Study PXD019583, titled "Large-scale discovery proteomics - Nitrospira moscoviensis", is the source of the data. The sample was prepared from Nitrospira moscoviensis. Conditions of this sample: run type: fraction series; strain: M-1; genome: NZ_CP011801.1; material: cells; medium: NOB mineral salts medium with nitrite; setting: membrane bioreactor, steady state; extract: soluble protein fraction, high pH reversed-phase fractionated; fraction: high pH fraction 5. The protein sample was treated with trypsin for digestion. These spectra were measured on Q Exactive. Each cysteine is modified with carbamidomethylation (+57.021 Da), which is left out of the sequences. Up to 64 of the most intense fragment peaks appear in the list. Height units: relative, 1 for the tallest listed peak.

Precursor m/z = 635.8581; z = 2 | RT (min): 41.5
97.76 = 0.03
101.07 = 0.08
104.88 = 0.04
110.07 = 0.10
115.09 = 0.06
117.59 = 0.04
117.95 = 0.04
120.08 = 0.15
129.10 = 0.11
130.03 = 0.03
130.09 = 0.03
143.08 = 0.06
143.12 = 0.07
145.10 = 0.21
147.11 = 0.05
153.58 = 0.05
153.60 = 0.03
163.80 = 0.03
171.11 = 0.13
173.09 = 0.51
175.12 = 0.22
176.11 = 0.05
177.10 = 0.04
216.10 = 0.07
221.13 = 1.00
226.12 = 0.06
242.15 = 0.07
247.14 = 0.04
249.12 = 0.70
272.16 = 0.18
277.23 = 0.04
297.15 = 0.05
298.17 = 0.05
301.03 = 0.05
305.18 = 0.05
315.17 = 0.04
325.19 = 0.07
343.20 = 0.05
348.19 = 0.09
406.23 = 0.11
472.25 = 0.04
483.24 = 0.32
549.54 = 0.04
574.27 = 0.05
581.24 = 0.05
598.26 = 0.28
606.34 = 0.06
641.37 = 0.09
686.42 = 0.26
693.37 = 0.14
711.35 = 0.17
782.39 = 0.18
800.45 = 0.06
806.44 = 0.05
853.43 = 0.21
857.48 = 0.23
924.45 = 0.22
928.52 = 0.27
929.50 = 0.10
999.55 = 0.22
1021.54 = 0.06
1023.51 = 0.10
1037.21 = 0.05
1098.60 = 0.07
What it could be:
#1 TAVAAGNPTLSLR 0.99
PTMs: none
Theoretical neutral mass: 1269.7041 Da
Mass error: -1.9 ppm
Explained intensity: 30%
Bonds covered: 7 of 12
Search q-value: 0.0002
Protein match: Uncharacterized protein (NITMOv2_0482, A0A0K2G7J4)
Organism: Nitrospira moscoviensis
Precursor neutral mass: 1269.702 Da
Order not shown by the fragments: T1-A2, P8-L12
Matched peaks: b2 173.09; y9 928.52; y6 686.42; y8 857.48; y10 999.55; y1 175.12; a2 145.10; b3 272.16; y11 1098.60; internal AVA 242.15; b4-H2O 325.19; y7 800.45; b4 343.20
Probably mixed in: TFTNISTVTGTK [z=2] - y1 147.11; b2 249.12; y3 305.18; y4 406.23; y6 606.34; y7 693.37